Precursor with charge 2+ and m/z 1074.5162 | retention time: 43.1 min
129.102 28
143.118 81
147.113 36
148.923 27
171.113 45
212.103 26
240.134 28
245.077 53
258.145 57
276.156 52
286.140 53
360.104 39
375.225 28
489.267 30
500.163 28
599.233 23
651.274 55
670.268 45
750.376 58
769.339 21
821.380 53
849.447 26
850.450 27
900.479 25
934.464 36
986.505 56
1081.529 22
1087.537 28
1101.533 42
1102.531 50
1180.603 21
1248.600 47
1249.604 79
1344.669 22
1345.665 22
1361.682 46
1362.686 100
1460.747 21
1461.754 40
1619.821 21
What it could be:
  AVDEDGTVLFDHVNFNVEK | 99%
Mods: none; Formula: C95H142N24O33; Monoisotopic mass: 2147.0171 Da; Precursor mass error: +0.3 ppm; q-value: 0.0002; Residues the ladder does not order: A1-V2, E4-T7, N14-F15
Annotation: y1 (147.113), y2 (276.156), y3 (375.225), y4 (489.267), y6 (750.376), y7 (849.447), y8 (986.505), y9 (1101.533), y10 (1248.600), y11 (1361.682), y12 (1460.747), b2 (171.113), b3 (286.140), y1-18 (129.102), y11-17 (1344.669), b7-18 (670.268), b8-18 (769.339), b15-18^2 (821.380), a2 (143.118), a3 (258.145), int. DE (245.077), int. DED (360.104), y7 isotope (850.450), y9 isotope (1102.531), y11-17 isotope (1345.665)

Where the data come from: Organism: Prevotella intermedia ATCC 25611 = DSM 20706. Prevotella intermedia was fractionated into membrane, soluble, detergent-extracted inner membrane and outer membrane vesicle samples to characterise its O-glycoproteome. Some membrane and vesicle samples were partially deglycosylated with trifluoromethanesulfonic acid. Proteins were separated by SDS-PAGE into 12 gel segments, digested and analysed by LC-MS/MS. Recorded for this sample: strain: ATCC 25611. Proteins were subjected to digestion with trypsin. The measurements used Orbitrap Fusion Lumos as the mass spectrometer and HCD for fragmentation.